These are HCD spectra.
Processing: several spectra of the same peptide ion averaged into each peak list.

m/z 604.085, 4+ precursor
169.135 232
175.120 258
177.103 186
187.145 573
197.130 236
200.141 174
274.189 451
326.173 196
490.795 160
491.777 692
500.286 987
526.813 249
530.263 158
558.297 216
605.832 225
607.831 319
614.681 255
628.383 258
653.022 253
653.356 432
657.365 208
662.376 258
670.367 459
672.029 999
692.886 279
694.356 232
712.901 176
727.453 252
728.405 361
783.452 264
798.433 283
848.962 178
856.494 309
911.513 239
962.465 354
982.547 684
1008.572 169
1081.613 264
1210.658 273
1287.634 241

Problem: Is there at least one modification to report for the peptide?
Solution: No reportable modification.

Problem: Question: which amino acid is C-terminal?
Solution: Arginine [R].

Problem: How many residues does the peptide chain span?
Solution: Residues: 22.

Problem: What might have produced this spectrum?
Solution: AIYQKLTGNTLEVAQLHSTLGR
Confidence in the match: 0.99

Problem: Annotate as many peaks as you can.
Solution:
y1: 175.120
y9²⁺: 491.777
y11²⁺: 605.832
y12²⁺: 662.376
y6: 670.367
y13²⁺: 712.901
y7: 783.452
y15²⁺: 798.433
y16²⁺: 848.962
y8: 911.513
y9: 982.547
y10: 1081.613
y11: 1210.658

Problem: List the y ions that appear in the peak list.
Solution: y1, y6, y7, y8, y9, y10, y11, y12, y13, y15 and y16.

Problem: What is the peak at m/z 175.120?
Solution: m/z 175.120 = y1; the last residue (R), charge 1+.

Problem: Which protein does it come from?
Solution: Hydrogenase-2 large chain (hybC, P0ACE0), residues 403 to 424.